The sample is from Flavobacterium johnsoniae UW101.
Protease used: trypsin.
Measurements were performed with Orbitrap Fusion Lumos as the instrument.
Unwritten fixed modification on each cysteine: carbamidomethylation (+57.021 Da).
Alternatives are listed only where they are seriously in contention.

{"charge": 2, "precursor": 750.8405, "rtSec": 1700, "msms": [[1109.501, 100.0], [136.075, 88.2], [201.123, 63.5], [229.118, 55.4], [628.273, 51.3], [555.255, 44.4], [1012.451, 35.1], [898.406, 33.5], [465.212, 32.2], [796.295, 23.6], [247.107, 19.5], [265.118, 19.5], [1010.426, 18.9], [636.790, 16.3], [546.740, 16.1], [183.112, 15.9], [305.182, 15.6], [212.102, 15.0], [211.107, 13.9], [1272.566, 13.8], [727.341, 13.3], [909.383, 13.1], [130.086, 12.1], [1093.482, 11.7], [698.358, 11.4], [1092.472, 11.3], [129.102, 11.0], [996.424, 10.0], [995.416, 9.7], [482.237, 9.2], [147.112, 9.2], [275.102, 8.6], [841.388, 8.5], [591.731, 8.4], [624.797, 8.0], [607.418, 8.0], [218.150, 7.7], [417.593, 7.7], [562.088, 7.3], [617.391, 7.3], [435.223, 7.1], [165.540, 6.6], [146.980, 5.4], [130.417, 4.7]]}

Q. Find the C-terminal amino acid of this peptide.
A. Lysine, written K.

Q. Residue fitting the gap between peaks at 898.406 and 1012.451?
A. The match is asparagine (N): gap 114.045, residue mass 114.043.

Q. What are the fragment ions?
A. 147.112 is y1+ +K, 305.182 is y3+ +GT, 465.212 is y4+ +C, 628.273 is y5+ +Y, 727.341 is y6+ +V, 841.388 is y7+ +N, 898.406 is y8+ +G, 1012.451 is y9+ +N, 1109.501 is y10+ +P, 555.255 is y10++, 1272.566 is y11+ +Y, 636.790 is y11++, 229.118 is b2+ +EV, 129.102 is y1-H2O+, 130.086 is y1-NH3+, 995.416 is y9-NH3+, 1092.472 is y10-NH3+, 546.740 is y10-NH3++, 211.107 is b2-H2O+, 201.123 is a2+, 212.102 is internal-PN, 482.237 is internal-PNGNV, 136.075 is Imm-Y, 996.424 is y9-NH3+ iso1, 1093.482 is y10-NH3+ iso1

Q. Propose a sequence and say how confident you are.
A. EVYPNGNVYCGTK [confident]